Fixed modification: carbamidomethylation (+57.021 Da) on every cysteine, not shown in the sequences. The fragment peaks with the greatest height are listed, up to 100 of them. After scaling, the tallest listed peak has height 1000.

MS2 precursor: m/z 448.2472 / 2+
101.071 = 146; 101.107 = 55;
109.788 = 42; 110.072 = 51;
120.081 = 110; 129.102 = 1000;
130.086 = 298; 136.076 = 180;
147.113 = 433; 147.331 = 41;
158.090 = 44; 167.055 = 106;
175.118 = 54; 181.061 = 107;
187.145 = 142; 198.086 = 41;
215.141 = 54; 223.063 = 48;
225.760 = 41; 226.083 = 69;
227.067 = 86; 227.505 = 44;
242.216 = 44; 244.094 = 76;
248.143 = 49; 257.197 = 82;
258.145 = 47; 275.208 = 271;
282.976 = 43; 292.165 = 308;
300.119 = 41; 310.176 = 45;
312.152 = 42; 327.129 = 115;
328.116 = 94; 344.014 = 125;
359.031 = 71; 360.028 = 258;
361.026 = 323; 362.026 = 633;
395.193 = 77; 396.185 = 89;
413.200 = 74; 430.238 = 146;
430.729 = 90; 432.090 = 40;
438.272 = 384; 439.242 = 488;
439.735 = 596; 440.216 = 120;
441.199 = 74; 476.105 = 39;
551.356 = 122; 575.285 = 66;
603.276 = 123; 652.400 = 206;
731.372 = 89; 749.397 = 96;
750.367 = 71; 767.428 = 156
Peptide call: QDTLYKK
Confidence: 99%
Elemental formula: C40H66N10O13
Precursor error: -1.4 ppm
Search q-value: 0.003
Peptide ends: one end was not made by the enzyme
Order not fixed by the main ion series: none
Assignments:
101.071	a1+
101.107	K immonium
129.102	y1-H2O+
130.086	y1-NH3+
136.076	Y immonium
147.113	y1+
187.145	int(TL-CO)
215.141	int(TL)
226.083	b2-H2O+
227.067	b2-NH3+
244.094	b2+
257.197	y2-H2O+
275.208	y2+
292.165	int(YK)
327.129	b3-H2O+
328.116	b3-NH3+
438.272	y3+
439.242	precursor-H2O++
439.735	precursor-NH3++
440.216	b4-H2O+
441.199	b4-NH3+
551.356	y4+
603.276	b5-H2O+
652.400	y5+
731.372	b6-H2O+
767.428	y6+

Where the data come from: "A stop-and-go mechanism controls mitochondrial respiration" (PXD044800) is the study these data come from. Sample from Saccharomyces cerevisiae. Sample conditions: material: mitochondria. enzyme=trypsin. Instrument for these spectra: Orbitrap Exploris 480.